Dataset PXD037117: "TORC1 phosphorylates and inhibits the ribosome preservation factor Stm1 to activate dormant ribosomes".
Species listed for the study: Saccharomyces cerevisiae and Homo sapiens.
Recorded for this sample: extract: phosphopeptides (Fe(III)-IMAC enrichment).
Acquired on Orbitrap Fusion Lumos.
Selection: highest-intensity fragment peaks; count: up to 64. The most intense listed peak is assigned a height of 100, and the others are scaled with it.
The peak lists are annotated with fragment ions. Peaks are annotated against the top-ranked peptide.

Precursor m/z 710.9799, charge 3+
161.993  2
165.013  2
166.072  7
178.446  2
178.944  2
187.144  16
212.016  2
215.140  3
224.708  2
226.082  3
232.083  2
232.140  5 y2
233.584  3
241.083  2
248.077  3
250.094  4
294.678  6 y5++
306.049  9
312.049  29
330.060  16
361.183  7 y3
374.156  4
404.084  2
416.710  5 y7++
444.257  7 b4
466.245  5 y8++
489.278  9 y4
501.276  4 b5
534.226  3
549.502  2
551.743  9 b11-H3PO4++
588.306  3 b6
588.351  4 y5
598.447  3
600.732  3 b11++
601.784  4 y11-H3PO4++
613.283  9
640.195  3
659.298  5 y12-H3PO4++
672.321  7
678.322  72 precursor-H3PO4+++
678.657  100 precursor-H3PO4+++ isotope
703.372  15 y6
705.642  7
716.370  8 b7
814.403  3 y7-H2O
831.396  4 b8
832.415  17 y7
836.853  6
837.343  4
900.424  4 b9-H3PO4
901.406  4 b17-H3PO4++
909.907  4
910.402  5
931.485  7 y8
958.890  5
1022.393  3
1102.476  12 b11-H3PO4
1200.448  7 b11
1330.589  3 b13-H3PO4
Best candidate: RSSIGSQDS(ph)SDVEDVKEGR
Reliability: 0.85
Competing matches: RSSIGSQDSS(ph)DVEDVKEGR [0.15]
These differ only in where the modification sits.
Mods: phosphorylation on S9 | Mass error: -2.2 ppm | Bonds covered: 12 of 18 | Observed mass: 2129.918 Da